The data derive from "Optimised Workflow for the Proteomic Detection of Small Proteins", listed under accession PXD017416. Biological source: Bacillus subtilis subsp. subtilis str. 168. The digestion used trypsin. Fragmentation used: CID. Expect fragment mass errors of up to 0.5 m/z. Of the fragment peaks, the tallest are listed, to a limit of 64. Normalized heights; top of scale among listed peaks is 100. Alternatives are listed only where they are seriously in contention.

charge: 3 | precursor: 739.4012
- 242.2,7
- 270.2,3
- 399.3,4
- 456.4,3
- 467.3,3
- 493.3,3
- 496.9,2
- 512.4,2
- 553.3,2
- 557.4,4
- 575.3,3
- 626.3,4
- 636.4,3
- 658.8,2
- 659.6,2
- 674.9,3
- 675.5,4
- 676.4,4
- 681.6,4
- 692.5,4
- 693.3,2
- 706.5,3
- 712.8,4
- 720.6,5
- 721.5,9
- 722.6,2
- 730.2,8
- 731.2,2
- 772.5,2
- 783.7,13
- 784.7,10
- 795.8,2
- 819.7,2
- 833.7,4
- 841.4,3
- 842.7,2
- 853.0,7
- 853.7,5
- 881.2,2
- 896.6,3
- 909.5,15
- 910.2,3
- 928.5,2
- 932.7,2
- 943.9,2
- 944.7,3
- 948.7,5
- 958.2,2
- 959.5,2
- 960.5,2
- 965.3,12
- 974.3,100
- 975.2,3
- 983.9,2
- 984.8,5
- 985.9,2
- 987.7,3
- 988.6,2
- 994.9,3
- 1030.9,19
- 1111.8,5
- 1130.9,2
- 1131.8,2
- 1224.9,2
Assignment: [Carbamidomethyl]-VLELDEVHIYDLYTPLVK
Confidence: 80%
Other contenders: something unlisted 20%
Neutral mass: 2215.182 Da
Fragment ions:
- b2, 270.2
- b3, 399.3
- y4, 456.4
- y5, 557.4
- b11^2, 692.5
- y6, 720.6
- y7, 833.7
- y14^2, 853.0
- b14^2, 881.2
- y15^2, 909.5
- y8, 948.7
- y16-18^2, 965.3
- y16^2, 974.3
- y17^2, 1030.9
- y9, 1111.8
- y10, 1224.9